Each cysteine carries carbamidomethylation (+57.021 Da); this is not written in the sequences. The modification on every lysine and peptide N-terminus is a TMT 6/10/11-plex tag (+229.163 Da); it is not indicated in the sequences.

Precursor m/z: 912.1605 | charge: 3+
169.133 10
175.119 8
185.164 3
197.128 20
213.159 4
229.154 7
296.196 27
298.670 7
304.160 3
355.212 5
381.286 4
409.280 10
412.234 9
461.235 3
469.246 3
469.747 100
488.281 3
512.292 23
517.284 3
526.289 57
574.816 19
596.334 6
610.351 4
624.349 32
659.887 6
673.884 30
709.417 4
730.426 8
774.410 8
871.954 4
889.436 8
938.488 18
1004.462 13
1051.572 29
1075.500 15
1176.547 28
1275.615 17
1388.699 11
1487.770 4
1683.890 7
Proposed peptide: GATHLNDIPVVIVTADDNTAALER
Estimated confidence: 99%
Monoisotopic mass: 2733.4500 Da; Error: +3.5 ppm; Intensity explained: 91%; Observed mass: 2733.460 Da; Order taken from the database: G1-H4, N18-A20, A21-L22
Ion assignments:
169.133 → internal-PV-28
175.119 → y1
185.164 → internal-VI-28
197.128 → internal-PV
213.159 → internal-VI
296.196 → internal-PVV
298.670 → b4^2
304.160 → y2
355.212 → b5^2
409.280 → internal-IPVV
412.234 → b6^2
461.235 → b7-17^2
469.747 → b7^2
488.281 → y4
517.284 → b8-18^2
526.289 → b8^2
574.816 → b9^2
596.334 → b4
624.349 → b10^2
673.884 → b11^2
709.417 → b5
730.426 → b12^2
774.410 → y7
889.436 → y8
938.488 → b7
1004.462 → y9
1051.572 → b8
1075.500 → y10
1176.547 → y11
1275.615 → y12
1388.699 → y13
1487.770 → y14
1683.890 → y16

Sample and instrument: The sample under study is from Oceanidesulfovibrio marinus. Experimental condition: run type: fraction series; strain: CS1; material: cells. Enzyme used for proteolysis: trypsin. Instrument = Q Exactive Plus; fragmentation = HCD.